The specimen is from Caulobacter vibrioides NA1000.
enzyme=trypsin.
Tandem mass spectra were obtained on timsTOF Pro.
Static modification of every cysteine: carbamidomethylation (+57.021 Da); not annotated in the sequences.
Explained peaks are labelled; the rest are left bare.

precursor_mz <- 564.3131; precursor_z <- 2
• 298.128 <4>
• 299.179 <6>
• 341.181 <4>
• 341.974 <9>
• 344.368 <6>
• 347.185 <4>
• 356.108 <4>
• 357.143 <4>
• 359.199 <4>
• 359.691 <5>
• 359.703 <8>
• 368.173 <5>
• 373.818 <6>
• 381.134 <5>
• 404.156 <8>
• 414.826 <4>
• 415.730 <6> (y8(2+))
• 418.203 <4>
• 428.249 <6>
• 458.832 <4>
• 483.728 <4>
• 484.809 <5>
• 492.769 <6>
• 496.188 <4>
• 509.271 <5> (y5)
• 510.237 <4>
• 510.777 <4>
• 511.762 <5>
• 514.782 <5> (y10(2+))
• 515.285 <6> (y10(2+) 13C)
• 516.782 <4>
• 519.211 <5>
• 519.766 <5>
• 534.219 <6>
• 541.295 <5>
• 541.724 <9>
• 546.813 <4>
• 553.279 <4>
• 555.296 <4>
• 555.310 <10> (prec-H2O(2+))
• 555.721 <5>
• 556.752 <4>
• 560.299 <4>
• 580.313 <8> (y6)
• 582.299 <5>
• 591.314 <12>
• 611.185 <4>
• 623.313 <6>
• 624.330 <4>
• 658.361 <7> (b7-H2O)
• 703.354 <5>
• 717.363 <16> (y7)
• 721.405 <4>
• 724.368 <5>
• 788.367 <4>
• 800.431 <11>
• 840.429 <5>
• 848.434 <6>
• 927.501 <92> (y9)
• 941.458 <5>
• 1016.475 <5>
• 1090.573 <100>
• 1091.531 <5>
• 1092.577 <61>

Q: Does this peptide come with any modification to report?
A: None.

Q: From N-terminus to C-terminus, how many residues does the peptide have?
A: It contains 11 residues.

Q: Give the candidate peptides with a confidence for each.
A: VTPLHAGFTGK (secure, 99%)

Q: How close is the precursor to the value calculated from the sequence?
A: Computed m/z 564.3140, giving -1.6 ppm error.

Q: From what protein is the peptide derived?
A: Glycosyltransferase family 99 protein WbsX (CCNA_00669, A0A0H3C4C1), residues 449 to 459.

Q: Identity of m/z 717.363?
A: You are looking at y7 at m/z 717.363, which corresponds to the last 7 residues (HAGFTGK), charge 1+.

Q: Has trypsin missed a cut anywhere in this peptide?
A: None present.